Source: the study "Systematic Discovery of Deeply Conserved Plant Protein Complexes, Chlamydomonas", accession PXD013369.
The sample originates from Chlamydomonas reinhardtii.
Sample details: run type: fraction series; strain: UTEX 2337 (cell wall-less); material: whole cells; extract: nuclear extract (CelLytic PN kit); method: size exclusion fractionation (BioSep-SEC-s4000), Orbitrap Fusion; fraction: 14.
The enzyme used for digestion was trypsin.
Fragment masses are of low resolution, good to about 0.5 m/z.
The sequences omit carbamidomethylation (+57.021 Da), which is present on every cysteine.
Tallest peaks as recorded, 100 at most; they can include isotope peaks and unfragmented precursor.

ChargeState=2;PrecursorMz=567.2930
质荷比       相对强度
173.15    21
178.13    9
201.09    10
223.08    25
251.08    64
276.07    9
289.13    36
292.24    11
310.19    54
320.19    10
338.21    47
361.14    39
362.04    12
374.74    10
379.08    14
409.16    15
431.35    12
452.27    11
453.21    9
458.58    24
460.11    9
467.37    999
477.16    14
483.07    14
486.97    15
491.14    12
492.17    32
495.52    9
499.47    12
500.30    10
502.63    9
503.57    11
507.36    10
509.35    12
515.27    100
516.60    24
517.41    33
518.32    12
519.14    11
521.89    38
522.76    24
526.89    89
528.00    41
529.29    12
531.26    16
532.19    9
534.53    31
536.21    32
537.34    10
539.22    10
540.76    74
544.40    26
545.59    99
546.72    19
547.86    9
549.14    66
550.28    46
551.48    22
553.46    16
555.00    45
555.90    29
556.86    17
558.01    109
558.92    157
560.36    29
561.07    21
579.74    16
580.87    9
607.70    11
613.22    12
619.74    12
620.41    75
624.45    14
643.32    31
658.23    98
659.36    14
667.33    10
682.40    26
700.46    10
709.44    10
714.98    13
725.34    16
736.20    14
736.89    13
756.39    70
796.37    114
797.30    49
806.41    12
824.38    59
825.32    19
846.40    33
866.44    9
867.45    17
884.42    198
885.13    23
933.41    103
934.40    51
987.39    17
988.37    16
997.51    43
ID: TVHNCLVYK 0.99
Modified residues: only the fixed ones
Calculated monoisotopic mass: 1132.5699 Da
Mass error: +1.4 ppm
Share of listed intensity explained: 39%
Bonds covered: 4 of 8
From protein: Large ribosomal subunit protein uL3m (CHLRE_01g022250v5, A0A2K3E681)
Protein's organism: Chlamydomonas reinhardtii
Neutral mass: 1132.571 Da
Order taken from the database: T1-V2, C5-V7, Y8-K9
Fragment matches: 467.37 [y7++], 796.37 [y6+], 558.01 [precursor-H2O++], 933.41 [y7+], 824.38 [b7+], 934.40 [y7+ M+1], 797.30 [y6+ M+1], 338.21 [b3+], 682.40 [y5+], 173.15 [a2+], 825.32 [b7+ M+1]